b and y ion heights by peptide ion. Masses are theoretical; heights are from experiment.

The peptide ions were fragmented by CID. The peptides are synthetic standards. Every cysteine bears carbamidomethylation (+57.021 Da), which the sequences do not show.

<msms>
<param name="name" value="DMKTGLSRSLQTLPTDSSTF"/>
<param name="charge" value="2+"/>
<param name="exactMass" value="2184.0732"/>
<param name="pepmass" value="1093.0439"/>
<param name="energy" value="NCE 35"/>
<mass>646.323 716.385 754.325 815.435 855.439 867.409 872.949 889.456 916.465 959.981 968.457 970.010 976.488 1010.504 1035.530 1217.631 1318.678 1431.762 1452.733 1539.765 1709.870 1744.890 1810.918</mass>
<rel_int>1 6 68 5 1 12 17 4 4 3 4 4 2 8 34 15 9 100 2 4 3 1 2</rel_int>
<label>"b6" "b13^2" "y7" "b15^2" "y16^2" "y8" "b16^2" "b8" "b17^2" "b18^2" "y9" "y18^2" "b9" "b19^2" "y19^2" "b11" "b12" "b13" "y13" "y14" "y16" "b16" "y17"</label>
</msms>

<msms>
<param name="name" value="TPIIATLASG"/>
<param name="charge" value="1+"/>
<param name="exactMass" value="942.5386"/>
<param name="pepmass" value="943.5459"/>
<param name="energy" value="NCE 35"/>
<mass>425.276 496.313 519.277 597.361 632.361 710.445 745.445 781.482 868.514</mass>
<rel_int>7 17 4 15 7 57 33 100 59</rel_int>
<label>"b4" "b5" "y6" "b6" "y7" "b7" "y8" "b8" "b9"</label>
</msms>

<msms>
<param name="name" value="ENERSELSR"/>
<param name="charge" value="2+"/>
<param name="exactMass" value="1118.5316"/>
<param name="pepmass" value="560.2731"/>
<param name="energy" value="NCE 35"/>
<mass>175.119 244.093 262.151 296.158 373.135 374.209 375.235 438.730 473.217 495.752 504.278 529.237 591.310 616.269 745.311 747.411 858.395 876.453 945.427 990.496</mass>
<rel_int>8 6 12 4 12 37 23 15 19 100 12 67 15 8 19 4 6 4 12 4</rel_int>
<label>"y1" "b2" "y2" "y5^2" "b3" "y6^2" "y3" "y7^2" "b8^2" "y8^2" "y4" "b4" "y5" "b5" "b6" "y6" "b7" "y7" "b8" "y8"</label>
</msms>

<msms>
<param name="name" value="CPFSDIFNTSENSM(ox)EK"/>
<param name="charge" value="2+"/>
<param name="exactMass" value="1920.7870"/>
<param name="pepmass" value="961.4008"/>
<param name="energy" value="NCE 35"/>
<mass>405.159 423.191 492.191 510.223 601.753 607.218 624.266 658.295 720.302 753.308 759.325 832.859 840.340 867.371 881.385 941.388 981.413 1055.431 1082.461 1169.493 1202.499 1298.536 1315.583 1412.579 1430.610 1499.611 1517.642 1646.646 1664.711 1775.689</mass>
<rel_int>19 2 8 12 2 25 18 2 28 14 6 8 44 24 12 34 11 64 10 3 100 7 32 7 24 6 25 2 9 1</rel_int>
<label>"b3" "y3" "b4" "y4" "y10^2" "b5" "y5" "y11^2" "b6" "y6" "y13^2" "y14^2" "y7" "b7" "y15^2" "y8" "b8" "y9" "b9" "b10" "y10" "b11" "y11" "b12" "y12" "b13" "y13" "b14" "y14" "b15"</label>
</msms>

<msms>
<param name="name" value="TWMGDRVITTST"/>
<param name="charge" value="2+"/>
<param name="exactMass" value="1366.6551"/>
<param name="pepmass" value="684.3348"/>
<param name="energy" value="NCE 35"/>
<mass>207.098 288.134 308.145 374.166 409.193 419.175 480.242 522.277 530.766 540.771 581.290 591.223 621.345 624.806 633.811 747.324 777.446 846.393 892.473 949.495 959.477 1060.524 1080.535 1161.572 1248.604</mass>
<rel_int>6 17 6 2 25 3 2 9 3 1 17 2 3 31 2 5 2 17 2 17 100 30 25 25 2</rel_int>
<label>"y2" "b2" "y3" "b6^2" "y4" "b3" "b8^2" "y5" "b9^2" "y10^2" "b10^2" "b5" "y6" "b11^2" "y11^2" "b6" "y7" "b7" "y8" "y9" "b8" "b9" "y10" "b10" "b11"</label>
</msms>

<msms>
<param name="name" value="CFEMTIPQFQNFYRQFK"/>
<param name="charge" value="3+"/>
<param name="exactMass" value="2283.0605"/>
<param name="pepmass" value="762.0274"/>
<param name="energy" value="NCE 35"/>
<mass>308.106 437.149 501.761 568.189 578.341 639.325 669.237 703.354 741.404 751.881 782.321 808.423 858.946 879.374 924.467 988.988 1007.432 1062.522 1130.574</mass>
<rel_int>7 13 1 3 3 2 3 3 3 41 3 18 45 1 56 100 2 6 1</rel_int>
<label>"b2" "b3" "y7^2" "b4" "y4" "y9^2" "b5" "y10^2" "y5" "y11^2" "b6" "y12^2" "y13^2" "b7" "y14^2" "y15^2" "b8" "y16^2" "y8"</label>
</msms>

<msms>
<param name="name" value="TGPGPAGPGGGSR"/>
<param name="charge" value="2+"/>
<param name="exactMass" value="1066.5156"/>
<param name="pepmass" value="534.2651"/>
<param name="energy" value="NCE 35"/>
<mass>313.151 378.193 455.230 481.241 483.741 530.268 587.290 755.379 812.401</mass>
<rel_int>4 4 100 3 7 3 11 16 3</rel_int>
<label>"b4" "y9^2" "y11^2" "b6" "y12^2" "y6" "y7" "y9" "y10"</label>
</msms>

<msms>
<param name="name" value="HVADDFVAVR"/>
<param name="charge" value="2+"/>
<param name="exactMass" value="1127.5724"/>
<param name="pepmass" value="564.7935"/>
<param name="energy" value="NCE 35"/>
<mass>175.119 237.135 308.172 345.224 423.199 444.293 538.226 591.361 685.294 706.388 784.362 821.415 855.400 892.452 954.468 991.521</mass>
<rel_int>2 34 1 2 9 3 7 12 1 9 2 10 2 100 3 14</rel_int>
<label>"y1" "b2" "b3" "y3" "b4" "y4" "b5" "y5" "b6" "y6" "b7" "y7" "b8" "y8" "b9" "y9"</label>
</msms>

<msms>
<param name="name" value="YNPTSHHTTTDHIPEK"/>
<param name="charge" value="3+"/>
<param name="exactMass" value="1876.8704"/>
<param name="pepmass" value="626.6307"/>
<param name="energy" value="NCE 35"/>
<mass>278.114 373.208 521.264 696.800 701.839 752.363 753.342 800.889 801.868 857.911 866.390</mass>
<rel_int>10 7 1 2 1 2 6 100 37 3 3</rel_int>
<label>"b2" "y3" "y9^2" "b12^2" "y12^2" "y13^2" "b13^2" "y14^2" "b14^2" "y15^2" "b15^2"</label>
</msms>

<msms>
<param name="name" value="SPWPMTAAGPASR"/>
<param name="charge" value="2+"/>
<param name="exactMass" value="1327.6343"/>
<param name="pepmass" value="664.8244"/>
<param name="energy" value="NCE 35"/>
<mass>371.171 430.241 431.216 468.224 479.742 487.262 558.299 572.782 599.265 621.308 629.337 700.312 730.384 771.349 842.387 861.425 958.477 1144.557</mass>
<rel_int>18 3 1 1 9 10 8 100 3 5 8 2 8 2 4 7 77 6</rel_int>
<label>"b3" "y4" "y9^2" "b4" "y10^2" "y5" "y6" "y11^2" "b5" "y12^2" "y7" "b6" "y8" "b7" "b8" "y9" "y10" "y11"</label>
</msms>

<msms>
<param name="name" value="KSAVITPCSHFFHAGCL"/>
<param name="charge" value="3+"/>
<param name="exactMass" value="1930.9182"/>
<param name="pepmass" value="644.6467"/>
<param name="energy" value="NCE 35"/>
<mass>292.133 349.154 386.240 420.191 494.727 499.324 538.243 541.277 557.250 600.372 614.811 618.258 666.784 688.345 704.318 717.308 756.874 773.850 792.393 820.904 823.384 851.387 857.455 858.903 900.919 902.419 944.487 988.446 1075.478 1332.561 1433.609</mass>
<rel_int>5 3 3 5 3 4 3 9 4 6 6 3 28 3 14 23 23 31 13 17 15 9 1 28 9 100 3 3 1 6 1</rel_int>
<label>"y2" "y3" "b4" "y4" "y8^2" "b5" "y9^2" "b10^2" "y5" "b6" "b11^2" "y10^2" "y11^2" "b12^2" "y6" "y12^2" "b13^2" "y13^2" "b14^2" "b15^2" "y14^2" "y7" "b8" "y15^2" "b16^2" "y16^2" "b9" "y8" "y9" "y11" "y12"</label>
</msms>

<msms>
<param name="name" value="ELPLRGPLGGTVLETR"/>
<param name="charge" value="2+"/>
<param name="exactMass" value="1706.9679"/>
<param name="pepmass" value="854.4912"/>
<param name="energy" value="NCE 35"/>
<mass>276.167 518.293 609.372 617.362 628.359 666.393 684.902 718.409 733.428 775.431 789.970 832.452 876.530 933.552 990.573 1042.589 1091.621 1099.611 1190.689 1303.773 1432.816 1533.864</mass>
<rel_int>12 2 7 2 2 2 1 2 11 3 100 17 3 2 1 9 2 35 6 8 31 4</rel_int>
<label>"y2" "y4" "b5" "y5" "y12^2" "b6" "y13^2" "y6" "y14^2" "y7" "y15^2" "y8" "b8" "b9" "b10" "y10" "b11" "y11" "b12" "b13" "b14" "b15"</label>
</msms>

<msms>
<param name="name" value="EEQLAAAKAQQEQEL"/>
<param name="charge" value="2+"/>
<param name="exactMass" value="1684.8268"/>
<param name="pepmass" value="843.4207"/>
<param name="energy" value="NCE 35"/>
<mass>259.092 261.145 387.151 389.203 456.743 500.235 518.246 571.272 584.801 642.309 646.304 649.323 650.349 713.346 714.378 774.363 777.873 778.899 912.479 973.495 1040.537 1044.532 1115.569 1168.596 1186.606 1297.638 1299.690 1425.697 1427.749</mass>
<rel_int>1 2 5 6 1 6 8 15 7 18 20 9 2 64 27 12 100 5 17 31 30 35 32 30 16 18 5 8 2</rel_int>
<label>"b2" "y2" "b3" "y3" "b9^2" "b4" "y4" "b5" "b11^2" "b6" "y5" "b12^2" "y12^2" "b7" "y13^2" "y6" "b14^2" "y14^2" "b9" "y8" "b10" "y9" "y10" "b11" "y11" "b12" "y12" "b13" "y13"</label>
</msms>